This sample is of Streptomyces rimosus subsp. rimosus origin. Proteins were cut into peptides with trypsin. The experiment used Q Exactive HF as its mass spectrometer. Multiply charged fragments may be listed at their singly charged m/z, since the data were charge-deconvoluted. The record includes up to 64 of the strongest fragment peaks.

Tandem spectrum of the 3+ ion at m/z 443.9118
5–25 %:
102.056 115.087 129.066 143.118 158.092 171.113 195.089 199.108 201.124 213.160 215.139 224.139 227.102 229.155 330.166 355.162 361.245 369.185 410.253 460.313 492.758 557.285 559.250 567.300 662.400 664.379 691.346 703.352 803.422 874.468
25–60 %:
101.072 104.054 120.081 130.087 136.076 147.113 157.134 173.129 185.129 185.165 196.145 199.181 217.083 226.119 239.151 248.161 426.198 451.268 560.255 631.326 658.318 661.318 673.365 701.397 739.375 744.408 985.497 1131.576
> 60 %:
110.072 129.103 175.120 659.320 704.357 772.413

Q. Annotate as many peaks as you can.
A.
ion	m/z
y1+	147.113
y2+	248.161
y3+	361.245
y4+	460.313
b4+	410.253
b7+	739.375
y1-H2O+	129.103
y1-NH3+	130.087
b2-NH3+	239.151
imm. M	104.054

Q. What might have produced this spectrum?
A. VRPGVDDMVITK (99%)

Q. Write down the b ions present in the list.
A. b4 and b7.

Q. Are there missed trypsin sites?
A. None.